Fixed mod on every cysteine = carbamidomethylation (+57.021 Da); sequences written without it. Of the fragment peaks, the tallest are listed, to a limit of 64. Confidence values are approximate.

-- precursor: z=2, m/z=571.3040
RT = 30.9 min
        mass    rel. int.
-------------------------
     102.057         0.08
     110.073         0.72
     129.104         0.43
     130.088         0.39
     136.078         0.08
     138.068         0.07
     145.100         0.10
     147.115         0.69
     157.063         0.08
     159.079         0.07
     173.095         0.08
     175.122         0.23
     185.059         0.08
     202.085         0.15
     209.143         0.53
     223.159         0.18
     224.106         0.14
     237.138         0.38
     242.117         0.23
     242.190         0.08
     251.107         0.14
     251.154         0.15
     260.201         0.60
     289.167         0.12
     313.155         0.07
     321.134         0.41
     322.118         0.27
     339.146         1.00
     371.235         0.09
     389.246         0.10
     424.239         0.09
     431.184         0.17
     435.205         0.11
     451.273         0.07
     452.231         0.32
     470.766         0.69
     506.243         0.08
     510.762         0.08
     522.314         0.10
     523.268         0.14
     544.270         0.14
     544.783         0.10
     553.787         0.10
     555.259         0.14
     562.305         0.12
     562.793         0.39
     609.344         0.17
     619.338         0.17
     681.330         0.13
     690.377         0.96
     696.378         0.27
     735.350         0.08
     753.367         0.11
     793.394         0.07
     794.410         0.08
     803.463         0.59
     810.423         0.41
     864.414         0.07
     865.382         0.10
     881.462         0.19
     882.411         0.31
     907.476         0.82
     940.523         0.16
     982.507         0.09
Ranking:
#1 SNHIATEEIK (confidence 99%)
Formula: C48H80N14O18 | Precursor error: +14.0 ppm | Share of listed intensity explained: 66% | Cleavages seen: 7 of 9 | Observed mass: 1140.593 Da
Ions assigned: 102.057 is immonium E; 110.073 is immonium H; 129.104 is y1-H2O+; 130.088 is y1-NH3+; 145.100 is int(AT-CO); 147.115 is y1+; 173.095 is int(AT); 185.059 is b2-NH3+; 202.085 is b2+; 223.159 is int(HI-CO); 242.190 is y2-H2O+; 251.154 is int(HI); 260.201 is y2+; 321.134 is b3-H2O+; 322.118 is b3-NH3+; 339.146 is b3+; 371.235 is y3-H2O+; 389.246 is y3+; 424.239 is a4+; 431.184 is int(ATEE); 435.205 is b4-NH3+; 452.231 is b4+; 470.766 is y8++; 506.243 is b5-NH3+; 523.268 is b5+; 562.305 is precursor-H2O++; 562.793 is precursor-NH3++; 619.338 is y5+; 690.377 is y6+; 735.350 is b7-H2O+; 753.367 is b7+; 803.463 is y7+; 865.382 is b8-NH3+; 882.411 is b8+; 940.523 is y8+

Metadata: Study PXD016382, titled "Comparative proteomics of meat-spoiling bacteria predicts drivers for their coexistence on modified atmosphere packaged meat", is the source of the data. Sample details: material: bacterial cells; medium: meat simulation medium; time: exponential growth phase. Proteolysis was carried out with trypsin. Instrument used: Q Exactive HF-X. Fragmentation used: HCD.